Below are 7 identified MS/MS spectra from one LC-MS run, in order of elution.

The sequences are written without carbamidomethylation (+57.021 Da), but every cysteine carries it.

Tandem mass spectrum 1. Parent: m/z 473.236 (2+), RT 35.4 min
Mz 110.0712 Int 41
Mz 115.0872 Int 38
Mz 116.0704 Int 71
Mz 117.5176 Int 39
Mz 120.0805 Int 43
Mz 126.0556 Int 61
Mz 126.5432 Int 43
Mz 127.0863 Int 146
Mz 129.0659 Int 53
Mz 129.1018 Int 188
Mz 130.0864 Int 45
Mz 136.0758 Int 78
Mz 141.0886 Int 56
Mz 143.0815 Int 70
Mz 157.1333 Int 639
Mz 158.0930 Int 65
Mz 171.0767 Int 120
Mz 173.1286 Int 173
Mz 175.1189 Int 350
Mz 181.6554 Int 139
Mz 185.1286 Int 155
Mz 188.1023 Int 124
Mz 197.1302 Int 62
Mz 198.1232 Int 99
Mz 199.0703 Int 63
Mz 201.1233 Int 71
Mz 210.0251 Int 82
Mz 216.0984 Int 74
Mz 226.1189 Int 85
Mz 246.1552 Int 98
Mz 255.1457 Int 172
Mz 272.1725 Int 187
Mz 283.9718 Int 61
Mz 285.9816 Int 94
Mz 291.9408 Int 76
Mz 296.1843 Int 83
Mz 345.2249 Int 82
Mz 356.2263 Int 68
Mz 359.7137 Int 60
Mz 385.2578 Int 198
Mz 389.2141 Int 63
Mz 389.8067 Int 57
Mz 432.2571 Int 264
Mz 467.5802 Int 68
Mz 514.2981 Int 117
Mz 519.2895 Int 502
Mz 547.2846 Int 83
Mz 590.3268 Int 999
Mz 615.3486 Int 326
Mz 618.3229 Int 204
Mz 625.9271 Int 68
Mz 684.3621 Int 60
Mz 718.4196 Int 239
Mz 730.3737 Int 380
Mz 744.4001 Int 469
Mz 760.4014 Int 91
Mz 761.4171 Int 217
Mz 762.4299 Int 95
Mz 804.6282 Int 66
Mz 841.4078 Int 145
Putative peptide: NTDTELPR
Confidence in the match: secure
Molecular formula: C38H64N12O16
Organism: Mycobacterium tuberculosis
Neutral mass: 944.457 Da
Order not shown by the fragments: N1-T2
Peak identities:
y1-17 158.0930
y1 175.1189
a2 188.1023
b2-17 199.0703
b2 216.0984
y2-17 255.1457
y2 272.1725
y3 385.2578
y4 514.2981
y5 615.3486
y6 730.3737

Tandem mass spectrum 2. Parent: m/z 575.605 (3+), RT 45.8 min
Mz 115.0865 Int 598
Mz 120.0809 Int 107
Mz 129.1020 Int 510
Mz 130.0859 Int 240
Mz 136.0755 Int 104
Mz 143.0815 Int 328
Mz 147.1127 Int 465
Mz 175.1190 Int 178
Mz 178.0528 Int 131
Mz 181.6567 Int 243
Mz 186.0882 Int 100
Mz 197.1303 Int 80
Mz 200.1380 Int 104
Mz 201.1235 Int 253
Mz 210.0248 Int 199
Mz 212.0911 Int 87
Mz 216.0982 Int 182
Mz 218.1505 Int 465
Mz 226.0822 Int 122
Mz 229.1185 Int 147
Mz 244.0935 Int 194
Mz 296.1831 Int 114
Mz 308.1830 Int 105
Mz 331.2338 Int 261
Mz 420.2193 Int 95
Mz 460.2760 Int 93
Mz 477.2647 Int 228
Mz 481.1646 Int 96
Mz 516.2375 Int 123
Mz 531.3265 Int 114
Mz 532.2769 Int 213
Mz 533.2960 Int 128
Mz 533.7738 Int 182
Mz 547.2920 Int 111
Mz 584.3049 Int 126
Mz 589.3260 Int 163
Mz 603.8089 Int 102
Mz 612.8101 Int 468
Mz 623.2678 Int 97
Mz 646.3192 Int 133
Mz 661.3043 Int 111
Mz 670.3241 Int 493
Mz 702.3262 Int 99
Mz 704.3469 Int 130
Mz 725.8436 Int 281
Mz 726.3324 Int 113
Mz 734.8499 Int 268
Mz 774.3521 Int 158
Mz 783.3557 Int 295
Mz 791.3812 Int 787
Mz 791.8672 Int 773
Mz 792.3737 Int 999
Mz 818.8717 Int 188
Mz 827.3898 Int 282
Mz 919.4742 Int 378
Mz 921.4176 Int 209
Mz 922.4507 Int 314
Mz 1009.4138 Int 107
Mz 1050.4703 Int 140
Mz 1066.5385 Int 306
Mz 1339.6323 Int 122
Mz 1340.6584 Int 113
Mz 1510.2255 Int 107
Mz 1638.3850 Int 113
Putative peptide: AANEDGTFKSDEELAK
Confidence in the match: secure
Molecular formula: C72H113N19O30
Organism: Mycobacterium tuberculosis
Neutral mass: 1723.793 Da
Order not shown by the fragments: none
Peak identities:
a2 115.0865
imm F 120.0809
y1-18 129.1020
y1-17 130.0859
b2 143.0815
y1 147.1127
int AN 186.0882
y2-18 200.1380
y2-17 201.1235
int NE-28 216.0982
y2 218.1505
int NE-18 226.0822
int NE 244.0935
y3 331.2338
y4 460.2760
y9(2+) 533.7738
y10(2+) 584.3049
y5 589.3260
y11-18(2+) 603.8089
y11(2+) 612.8101
y12(2+) 670.3241
y6 704.3469
y13-18(2+) 725.8436
y13-17(2+) 726.3324
y13(2+) 734.8499
y7-17 774.3521
y14-17(2+) 783.3557
y7 791.3812
y14(2+) 791.8672
y14(2+) 13C 792.3737
y15-17(2+) 818.8717
y15(2+) 827.3898
y8 919.4742
y9 1066.5385
y12 1339.6323

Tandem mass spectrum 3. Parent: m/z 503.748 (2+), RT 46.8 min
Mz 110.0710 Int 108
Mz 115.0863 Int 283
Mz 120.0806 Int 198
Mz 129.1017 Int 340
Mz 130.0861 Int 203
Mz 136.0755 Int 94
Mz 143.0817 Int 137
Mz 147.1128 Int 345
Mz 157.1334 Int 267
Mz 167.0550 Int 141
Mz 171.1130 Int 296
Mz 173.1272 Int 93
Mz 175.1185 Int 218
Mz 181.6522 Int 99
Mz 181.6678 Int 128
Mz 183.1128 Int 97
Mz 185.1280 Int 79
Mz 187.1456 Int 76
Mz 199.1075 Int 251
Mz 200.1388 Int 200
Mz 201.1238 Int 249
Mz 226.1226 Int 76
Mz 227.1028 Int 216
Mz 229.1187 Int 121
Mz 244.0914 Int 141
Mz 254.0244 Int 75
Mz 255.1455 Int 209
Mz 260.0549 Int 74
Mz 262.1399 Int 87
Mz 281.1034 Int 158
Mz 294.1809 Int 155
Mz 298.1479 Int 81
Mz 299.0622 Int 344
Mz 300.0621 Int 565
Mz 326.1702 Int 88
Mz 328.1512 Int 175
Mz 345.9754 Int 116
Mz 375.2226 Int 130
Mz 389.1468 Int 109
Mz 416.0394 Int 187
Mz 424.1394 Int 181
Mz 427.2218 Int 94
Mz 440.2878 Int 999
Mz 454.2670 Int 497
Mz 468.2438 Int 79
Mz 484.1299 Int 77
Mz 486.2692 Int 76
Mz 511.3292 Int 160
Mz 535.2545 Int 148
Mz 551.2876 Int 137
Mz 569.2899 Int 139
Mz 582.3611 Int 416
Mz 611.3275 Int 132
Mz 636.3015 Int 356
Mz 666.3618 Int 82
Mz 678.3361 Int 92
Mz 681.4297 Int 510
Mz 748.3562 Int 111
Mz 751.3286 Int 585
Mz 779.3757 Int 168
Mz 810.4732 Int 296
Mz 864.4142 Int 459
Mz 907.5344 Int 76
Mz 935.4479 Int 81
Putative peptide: AALDTCLDK
Confidence in the match: secure
Molecular formula: C41H71N11O16S
Organism: Mycobacterium tuberculosis
Neutral mass: 1005.481 Da
Order not shown by the fragments: none
Peak identities:
a2 115.0863
y1-18 129.1017
y1-17 130.0861
b2 143.0817
y1 147.1128
y2 262.1399
y3 375.2226
int CLD 389.1468
y4 535.2545
y5 636.3015
y6 751.3286
y7 864.4142
y8 935.4479

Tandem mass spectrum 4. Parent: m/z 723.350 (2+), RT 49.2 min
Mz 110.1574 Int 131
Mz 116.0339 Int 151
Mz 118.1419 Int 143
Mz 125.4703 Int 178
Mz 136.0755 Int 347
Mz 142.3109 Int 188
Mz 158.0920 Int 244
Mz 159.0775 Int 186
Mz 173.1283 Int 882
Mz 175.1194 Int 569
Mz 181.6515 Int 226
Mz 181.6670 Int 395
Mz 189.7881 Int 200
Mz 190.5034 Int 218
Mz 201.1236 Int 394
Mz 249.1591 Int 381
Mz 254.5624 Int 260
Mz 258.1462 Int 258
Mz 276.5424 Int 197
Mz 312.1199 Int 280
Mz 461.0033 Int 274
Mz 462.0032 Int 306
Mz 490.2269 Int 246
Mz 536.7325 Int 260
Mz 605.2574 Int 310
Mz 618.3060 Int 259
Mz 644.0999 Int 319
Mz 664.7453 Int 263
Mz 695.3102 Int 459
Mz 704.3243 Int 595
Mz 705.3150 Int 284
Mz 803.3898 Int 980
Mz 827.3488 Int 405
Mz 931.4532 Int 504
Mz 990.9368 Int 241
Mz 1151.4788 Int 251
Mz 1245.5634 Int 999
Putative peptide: TVGEQQVVDEADR
Confidence in the match: secure
Molecular formula: C58H96N18O25
Organism: Mycobacterium tuberculosis
Neutral mass: 1444.685 Da
Order not shown by the fragments: T1-V2, E4-Q5, E10-D12
Peak identities:
y1-17 158.0920
a2 173.1283
y1 175.1194
b2 201.1236
b3 258.1462
y4 490.2269
y5 605.2574
y6 704.3243
y7 803.3898
y8 931.4532
y11 1245.5634

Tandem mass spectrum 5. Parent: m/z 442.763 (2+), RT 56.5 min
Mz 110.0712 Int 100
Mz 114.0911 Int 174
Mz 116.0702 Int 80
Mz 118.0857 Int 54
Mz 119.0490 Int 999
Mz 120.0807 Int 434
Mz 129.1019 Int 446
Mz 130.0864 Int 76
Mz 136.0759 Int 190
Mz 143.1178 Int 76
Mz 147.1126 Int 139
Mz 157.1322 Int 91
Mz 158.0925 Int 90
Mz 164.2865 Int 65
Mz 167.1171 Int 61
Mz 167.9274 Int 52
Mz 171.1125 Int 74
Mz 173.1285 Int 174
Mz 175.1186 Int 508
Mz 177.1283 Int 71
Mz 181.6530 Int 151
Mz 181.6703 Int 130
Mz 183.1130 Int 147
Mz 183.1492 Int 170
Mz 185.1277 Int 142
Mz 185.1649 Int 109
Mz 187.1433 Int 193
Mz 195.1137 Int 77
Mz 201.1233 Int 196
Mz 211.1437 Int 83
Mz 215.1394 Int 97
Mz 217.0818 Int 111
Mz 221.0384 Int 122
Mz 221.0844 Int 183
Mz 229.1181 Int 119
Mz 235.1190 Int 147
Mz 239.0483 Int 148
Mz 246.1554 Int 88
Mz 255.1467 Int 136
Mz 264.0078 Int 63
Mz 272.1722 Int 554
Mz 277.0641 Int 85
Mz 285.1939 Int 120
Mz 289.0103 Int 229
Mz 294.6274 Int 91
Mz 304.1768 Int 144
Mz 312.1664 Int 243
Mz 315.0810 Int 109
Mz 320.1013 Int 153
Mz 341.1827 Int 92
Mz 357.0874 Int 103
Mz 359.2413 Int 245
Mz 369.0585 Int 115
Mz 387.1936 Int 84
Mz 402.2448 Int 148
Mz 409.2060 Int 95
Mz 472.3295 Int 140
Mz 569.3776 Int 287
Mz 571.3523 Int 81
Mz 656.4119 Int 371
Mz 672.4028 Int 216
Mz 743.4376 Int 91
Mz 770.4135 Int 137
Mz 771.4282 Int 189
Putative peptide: LDSPIIAR
Confidence in the match: secure
Molecular formula: C39H69N11O12
Organism: Mycobacterium tuberculosis
Neutral mass: 883.511 Da
Order not shown by the fragments: none
Peak identities:
y1-17 158.0925
y1 175.1186
a2 201.1233
b2 229.1181
y2 246.1554
y5(2+) 285.1939
y3 359.2413
y4 472.3295
y5 569.3776
y6 656.4119
y7 771.4282

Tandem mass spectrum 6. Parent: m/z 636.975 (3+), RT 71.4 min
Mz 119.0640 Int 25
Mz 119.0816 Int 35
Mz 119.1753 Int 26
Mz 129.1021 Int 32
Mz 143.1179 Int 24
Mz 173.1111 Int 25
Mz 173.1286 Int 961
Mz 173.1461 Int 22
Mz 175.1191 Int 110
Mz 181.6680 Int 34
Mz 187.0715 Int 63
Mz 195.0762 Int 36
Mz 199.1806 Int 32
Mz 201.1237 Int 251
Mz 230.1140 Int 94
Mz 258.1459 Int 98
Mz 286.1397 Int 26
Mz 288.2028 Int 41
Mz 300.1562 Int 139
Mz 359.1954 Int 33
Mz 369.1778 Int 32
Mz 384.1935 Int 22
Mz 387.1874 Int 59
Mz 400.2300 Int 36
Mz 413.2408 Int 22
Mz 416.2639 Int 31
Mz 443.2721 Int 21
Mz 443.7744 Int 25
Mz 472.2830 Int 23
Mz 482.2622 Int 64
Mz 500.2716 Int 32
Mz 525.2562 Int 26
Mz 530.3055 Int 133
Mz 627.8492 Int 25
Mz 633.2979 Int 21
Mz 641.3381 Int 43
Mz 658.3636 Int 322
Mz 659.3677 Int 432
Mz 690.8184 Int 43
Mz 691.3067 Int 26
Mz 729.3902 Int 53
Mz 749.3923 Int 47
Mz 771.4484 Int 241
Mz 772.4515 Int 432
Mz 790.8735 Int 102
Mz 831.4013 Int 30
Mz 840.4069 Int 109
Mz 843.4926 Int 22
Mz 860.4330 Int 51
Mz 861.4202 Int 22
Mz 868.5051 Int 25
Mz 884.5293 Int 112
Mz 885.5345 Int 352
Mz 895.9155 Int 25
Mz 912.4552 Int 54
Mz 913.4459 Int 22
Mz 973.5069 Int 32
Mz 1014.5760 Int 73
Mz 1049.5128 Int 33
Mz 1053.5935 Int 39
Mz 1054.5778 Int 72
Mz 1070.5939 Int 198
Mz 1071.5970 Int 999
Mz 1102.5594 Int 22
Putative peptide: TQVSIDTDHYFTTPGAR
Confidence in the match: probable
Molecular formula: C83H125N23O29
Organism: Mycobacterium tuberculosis
Neutral mass: 1907.903 Da
Order not shown by the fragments: T1-Q2, S4-I5, T7-D8, F11-T13, P14-A16
Peak identities:
y1 175.1191
b2 230.1140
y4 400.2300
y9(2+) 525.2562
y11(2+) 633.2979
y12(2+) 690.8184
y7 749.3923
y14(2+) 790.8735
y15-18(2+) 831.4013
y15(2+) 840.4069
y16-17(2+) 895.9155
y8 912.4552
y9 1049.5128
Likely also present: TVGELIQNQIR/2 at m/z 635.86, with b2 201.1237, b3 258.1459, y2 288.2028, b4 387.1874, y3 416.2639, b5 500.2716, y4 530.3055, y5 658.3636, y6 771.4484, y7 884.5293, y9 1070.5939

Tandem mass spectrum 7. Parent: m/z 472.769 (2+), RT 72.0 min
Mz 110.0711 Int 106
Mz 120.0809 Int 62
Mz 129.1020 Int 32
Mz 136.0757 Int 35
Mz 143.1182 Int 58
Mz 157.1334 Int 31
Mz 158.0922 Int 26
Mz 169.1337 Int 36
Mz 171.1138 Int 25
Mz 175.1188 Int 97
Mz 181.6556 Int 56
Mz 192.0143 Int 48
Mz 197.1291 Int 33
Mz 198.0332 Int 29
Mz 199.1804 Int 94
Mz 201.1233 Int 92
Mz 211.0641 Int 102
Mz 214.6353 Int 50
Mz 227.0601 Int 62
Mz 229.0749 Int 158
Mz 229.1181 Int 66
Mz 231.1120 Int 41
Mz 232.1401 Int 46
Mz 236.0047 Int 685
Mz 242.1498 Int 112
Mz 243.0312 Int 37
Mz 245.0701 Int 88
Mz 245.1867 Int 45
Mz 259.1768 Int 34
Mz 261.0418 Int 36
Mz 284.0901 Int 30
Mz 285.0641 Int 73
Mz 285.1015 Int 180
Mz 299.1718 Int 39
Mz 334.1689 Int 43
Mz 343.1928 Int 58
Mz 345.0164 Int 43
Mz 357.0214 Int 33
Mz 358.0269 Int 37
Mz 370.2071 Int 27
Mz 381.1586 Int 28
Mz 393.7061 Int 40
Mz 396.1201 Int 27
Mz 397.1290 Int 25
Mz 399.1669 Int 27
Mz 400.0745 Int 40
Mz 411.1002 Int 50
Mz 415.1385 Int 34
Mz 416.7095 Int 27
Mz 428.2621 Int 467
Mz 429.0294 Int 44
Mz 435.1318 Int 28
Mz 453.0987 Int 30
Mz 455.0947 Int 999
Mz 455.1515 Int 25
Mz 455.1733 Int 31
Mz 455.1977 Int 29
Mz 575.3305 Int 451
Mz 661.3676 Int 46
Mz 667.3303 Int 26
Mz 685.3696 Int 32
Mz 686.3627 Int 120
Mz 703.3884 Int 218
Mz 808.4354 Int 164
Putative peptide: QLGMIGLGR
Confidence in the match: probable
Molecular formula: C40H73N13O11S
Organism: Mycobacterium tuberculosis
Neutral mass: 943.523 Da
Order not shown by the fragments: Q1-L2, M4-L7
Peak identities:
y1-17 158.0922
y1 175.1188
y2 232.1401
b2 242.1498
b3 299.1718
y7-17 686.3627
y7 703.3884

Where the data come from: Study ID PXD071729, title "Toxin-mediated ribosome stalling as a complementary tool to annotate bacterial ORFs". The sample analysed here came from Mycobacterium tuberculosis H37Rv. Peptides were generated by digestion with trypsin. MS used: Orbitrap Eclipse.